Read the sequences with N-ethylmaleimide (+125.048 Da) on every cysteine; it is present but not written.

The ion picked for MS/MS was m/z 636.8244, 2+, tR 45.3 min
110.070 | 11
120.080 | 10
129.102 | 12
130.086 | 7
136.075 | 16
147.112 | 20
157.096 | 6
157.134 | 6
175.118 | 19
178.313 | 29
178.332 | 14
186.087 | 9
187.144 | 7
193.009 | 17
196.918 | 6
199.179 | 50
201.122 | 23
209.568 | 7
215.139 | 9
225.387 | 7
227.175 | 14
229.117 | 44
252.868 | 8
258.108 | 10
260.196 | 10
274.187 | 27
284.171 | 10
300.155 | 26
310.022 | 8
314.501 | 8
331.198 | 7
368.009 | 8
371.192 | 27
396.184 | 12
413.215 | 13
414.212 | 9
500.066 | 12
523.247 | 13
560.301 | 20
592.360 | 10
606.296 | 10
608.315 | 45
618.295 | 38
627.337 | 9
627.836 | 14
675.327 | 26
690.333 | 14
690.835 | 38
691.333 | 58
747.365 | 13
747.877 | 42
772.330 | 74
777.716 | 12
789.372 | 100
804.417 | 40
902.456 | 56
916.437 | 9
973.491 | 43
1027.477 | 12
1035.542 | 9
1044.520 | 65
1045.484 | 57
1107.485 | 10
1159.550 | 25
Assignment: LDAALNDANDLK
Probability correct: 99%
PTMs: none
Formula: C53H89N15O21
Monoisotopic mass: 1271.6357 Da
Precursor error: -1.2 ppm
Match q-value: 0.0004
Residues the ladder does not order: A8-D10
Identified fragments:
147.112  y1
260.196  y2
560.301  y5
675.327  y6
789.372  y7
902.456  y8
973.491  y9
1044.520  y10
1159.550  y11
229.117  b2
300.155  b3
371.192  b4
129.102  y1-18
130.086  y1-17
201.122  a2
258.108  DAA internal

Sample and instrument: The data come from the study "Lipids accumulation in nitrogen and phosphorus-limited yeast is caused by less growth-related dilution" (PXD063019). The study's record names Yarrowia lipolytica and Rhodotorula toruloides. Sample details: strain: IFO0880; material: cells; method: label-free data-dependent acquisition, Orbitrap Fusion Lumos. Digestion of the proteins employed trypsin. The fragments were produced by HCD.